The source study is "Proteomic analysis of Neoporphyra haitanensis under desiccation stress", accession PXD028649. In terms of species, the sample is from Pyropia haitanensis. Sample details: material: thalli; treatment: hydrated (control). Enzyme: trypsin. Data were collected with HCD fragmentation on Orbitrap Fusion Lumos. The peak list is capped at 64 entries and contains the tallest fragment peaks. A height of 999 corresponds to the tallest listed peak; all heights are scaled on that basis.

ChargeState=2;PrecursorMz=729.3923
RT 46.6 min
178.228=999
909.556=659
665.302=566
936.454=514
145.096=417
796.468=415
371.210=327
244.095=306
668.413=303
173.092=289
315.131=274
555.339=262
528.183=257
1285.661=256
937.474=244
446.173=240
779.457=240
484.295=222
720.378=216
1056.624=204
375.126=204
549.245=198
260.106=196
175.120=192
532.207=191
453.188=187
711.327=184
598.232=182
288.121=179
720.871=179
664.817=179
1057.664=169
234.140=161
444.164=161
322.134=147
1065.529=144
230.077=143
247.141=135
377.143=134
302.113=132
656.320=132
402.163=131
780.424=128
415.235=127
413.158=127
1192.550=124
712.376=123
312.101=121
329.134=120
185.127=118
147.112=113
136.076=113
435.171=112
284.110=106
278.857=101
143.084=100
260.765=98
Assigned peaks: y1+ 147.112 | y2+ 234.140 | y3+ 371.210 | y4+ 484.295 | y6+ 668.413 | y7+ 796.468 | y8+ 909.556 | y9+ 1056.624 | b2+ 173.092 | b3+ 288.121 | b4+ 402.163 | y7-NH3+ 779.457 | b5-NH3+ 532.207 | a2+ 145.096 | precursor-H2O++ 720.378 | precursor-NH3++ 720.871
Potential peptides: {"TADNFLQLALHSK": "99%"}
PTMs: none
Formula: C65H104N18O20
Calculated monoisotopic mass: 1456.7674 Da
Precursor mass error: +1.8 ppm
Explained intensity: 34%
Bonds covered: 10 of 12
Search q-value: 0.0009
Order taken from the database: T1-A2, L8-A9